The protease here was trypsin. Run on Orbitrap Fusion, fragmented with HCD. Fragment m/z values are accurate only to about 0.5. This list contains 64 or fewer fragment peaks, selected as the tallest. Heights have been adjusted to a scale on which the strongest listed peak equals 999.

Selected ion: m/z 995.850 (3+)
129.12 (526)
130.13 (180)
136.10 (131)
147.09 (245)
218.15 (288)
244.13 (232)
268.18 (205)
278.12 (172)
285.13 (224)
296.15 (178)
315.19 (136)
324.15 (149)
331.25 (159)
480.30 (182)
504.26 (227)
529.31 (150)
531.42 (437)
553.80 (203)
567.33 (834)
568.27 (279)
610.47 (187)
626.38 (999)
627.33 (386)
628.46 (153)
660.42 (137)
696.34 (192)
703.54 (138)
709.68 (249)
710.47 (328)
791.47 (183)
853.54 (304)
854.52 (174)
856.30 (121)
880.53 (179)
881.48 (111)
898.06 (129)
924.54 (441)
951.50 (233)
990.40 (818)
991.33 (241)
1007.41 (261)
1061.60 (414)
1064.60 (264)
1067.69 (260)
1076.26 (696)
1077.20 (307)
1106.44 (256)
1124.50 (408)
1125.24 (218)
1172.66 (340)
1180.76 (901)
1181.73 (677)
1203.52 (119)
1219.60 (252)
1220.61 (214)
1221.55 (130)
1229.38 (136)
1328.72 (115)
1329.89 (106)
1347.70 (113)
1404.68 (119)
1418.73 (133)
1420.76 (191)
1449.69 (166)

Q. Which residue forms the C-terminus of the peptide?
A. The residue is lysine (K).

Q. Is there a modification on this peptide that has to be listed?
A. No reportable modification.

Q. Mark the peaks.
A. y1+ +K = 147.09, y2+ +A = 218.15, y3+ +L = 331.25, y5+ +PT = 529.31, y6+ +P = 626.38, y8+ +NL = 853.54, y9+ +A = 924.54, y10+ +H = 1061.60, y10++ = 531.42, y13+ +ETL = 1404.68, b2+ +QR = 285.13, b8+ = 1007.41, b8++ = 504.26, b9+ +V = 1106.44, b9++ = 553.80, b10+ +I = 1219.60, b10++ = 610.47, b11+ +Q = 1347.70, b12+ +A = 1418.73, b14++ +YE = 856.30, b19++ = 1124.50, b20++ +L = 1180.76, b21++ +P = 1229.38, y1-H2O+ = 129.12, b2-NH3+ = 268.18, b5+ or y18+++ = 660.42, b13++ or b6+ = 791.47, immonium Y = 136.10, y6+ 13C = 627.33, y8+ 13C = 854.52, b10+ 13C = 1220.61

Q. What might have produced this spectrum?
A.
#1 QRPMFMSEVIQAYETLHANLPPTLAK	98%

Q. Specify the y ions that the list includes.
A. y1, y2, y3, y5, y6, y8, y9, y10 and y13.

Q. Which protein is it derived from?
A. Symplekin (SYMPK, Q92797), residues 266 to 291.

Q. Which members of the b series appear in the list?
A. b2, b8, b9, b10, b11, b12, b14, b19, b20 and b21.